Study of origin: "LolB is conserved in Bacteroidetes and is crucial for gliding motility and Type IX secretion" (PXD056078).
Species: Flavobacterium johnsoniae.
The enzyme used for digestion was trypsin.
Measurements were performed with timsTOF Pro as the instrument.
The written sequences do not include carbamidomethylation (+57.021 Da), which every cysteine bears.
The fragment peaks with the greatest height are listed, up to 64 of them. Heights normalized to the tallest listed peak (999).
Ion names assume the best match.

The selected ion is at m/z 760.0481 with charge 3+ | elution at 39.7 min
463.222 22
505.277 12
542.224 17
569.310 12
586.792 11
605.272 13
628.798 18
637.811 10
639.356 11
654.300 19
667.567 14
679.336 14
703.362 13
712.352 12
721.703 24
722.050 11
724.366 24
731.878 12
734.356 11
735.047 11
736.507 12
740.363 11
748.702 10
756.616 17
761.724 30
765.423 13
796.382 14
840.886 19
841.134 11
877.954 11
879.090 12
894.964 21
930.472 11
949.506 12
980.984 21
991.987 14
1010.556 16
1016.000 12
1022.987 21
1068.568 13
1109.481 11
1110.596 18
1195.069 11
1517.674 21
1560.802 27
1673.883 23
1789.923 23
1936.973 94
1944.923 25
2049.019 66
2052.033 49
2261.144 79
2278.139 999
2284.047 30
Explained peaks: 703.362 y12-H2O 2+, 721.703 y18 3+, 894.964 y15 2+, 949.506 y8-H2O, 1068.568 y9, 1560.802 y13, 1673.883 y14, 2278.139 precursor
Hits: {"DLNFDIHQLNTDKYIETAK": "60%"}
Observed mass: 2277.122 Da